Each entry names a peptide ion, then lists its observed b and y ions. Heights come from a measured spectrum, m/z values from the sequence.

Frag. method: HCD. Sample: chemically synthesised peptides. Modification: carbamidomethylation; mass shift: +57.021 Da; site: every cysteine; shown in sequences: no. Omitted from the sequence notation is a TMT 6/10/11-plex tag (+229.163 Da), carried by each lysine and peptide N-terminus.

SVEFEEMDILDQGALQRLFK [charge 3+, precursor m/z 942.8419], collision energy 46
317.202  999 [b1]
376.276  460 [y1]
416.271  470 [b2]
523.344  350 [y2]
545.313  939 [b3]
636.428  240 [y3]
645.398  150 [y9^2+]
692.382  360 [b4]
792.529  30 [y4]
821.424  400 [b5]
920.588  30 [y5]
950.467  300 [b6]
1033.672  20 [y6]
1081.507  40 [b7]
1161.731  50 [y8]
1196.534  250 [b8]
1289.789  80 [y9]
1404.816  30 [y10]

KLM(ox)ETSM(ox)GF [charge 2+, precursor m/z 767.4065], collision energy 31
166.086  76 [y1]
223.108  139 [y2]
370.143  177 [y3]
457.175  114 [y4]
488.799  303 [b4^2+]
539.323  455 [b5^2+]
558.223  51 [y5]
582.839  999 [b6^2+]
587.428  379 [b1]
656.356  658 [b7^2+]
684.867  417 [b8^2+]
700.512  253 [b2]
847.548  76 [b3]
976.590  139 [b4]
1077.638  190 [b5]
1164.670  177 [b6]
1311.705  215 [b7]

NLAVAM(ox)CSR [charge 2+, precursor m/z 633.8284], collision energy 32
175.119  717 [y1]
262.151  179 [y2]
344.213  999 [b1]
422.182  154 [y3]
457.297  692 [b2]
528.334  845 [b3]
569.217  77 [y4]
627.403  948 [b4]
640.254  205 [y5]
698.440  743 [b5]
739.323  230 [y6]
810.360  435 [y7]
845.475  307 [b6]
923.444  230 [y8]
1005.506  77 [b7]
1092.538  154 [b8]

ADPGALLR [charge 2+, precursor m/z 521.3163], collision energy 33
175.119  180 [y1]
301.207  50 [b1]
416.234  999 [b2]
570.308  20 [b4]
626.398  989 [y6]
641.346  110 [b5]
741.425  10 [y7]
754.430  110 [b6]
867.514  50 [b7]

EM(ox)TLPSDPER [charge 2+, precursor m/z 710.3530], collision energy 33
175.119  180 [y1]
359.213  50 [b1]
401.214  999 [y3]
506.248  10 [b2]
607.296  30 [b3]
700.326  40 [y6]
720.380  80 [b4]
813.410  30 [y7]
914.458  10 [y8]
1019.492  170 [b7]

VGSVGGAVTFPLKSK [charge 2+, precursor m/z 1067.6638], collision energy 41
329.239  659 [b1]
376.276  979 [y1]
386.260  390 [b2]
463.308  390 [y2]
473.292  969 [b3]
572.361  370 [b4]
629.382  440 [b5]
686.403  549 [b6]
757.441  719 [b7]
820.566  509 [y3]
856.509  430 [b8]
957.557  320 [b9]
1030.703  999 [y5]
1104.625  190 [b10]
1177.771  270 [y6]
1278.819  200 [y7]

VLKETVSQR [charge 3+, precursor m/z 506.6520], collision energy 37
175.119  779 [y1]
303.178  60 [y2]
329.239  350 [b1]
390.210  150 [y3]
400.294  160 [b3^2+]
442.323  130 [b2]
464.815  569 [b4^2+]
489.278  120 [y4]
515.339  999 [b5^2+]
538.817  170 [y7^2+]
564.873  609 [b6^2+]
590.326  370 [y5]
595.359  639 [y8^2+]
608.389  460 [b7^2+]
672.419  599 [b8^2+]
719.368  230 [y6]
1189.710  120 [y8]

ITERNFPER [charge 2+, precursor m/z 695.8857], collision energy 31
175.119  999 [y1]
573.345  166 [b3]
608.830  333 [b8^2+]
1216.652  666 [b8]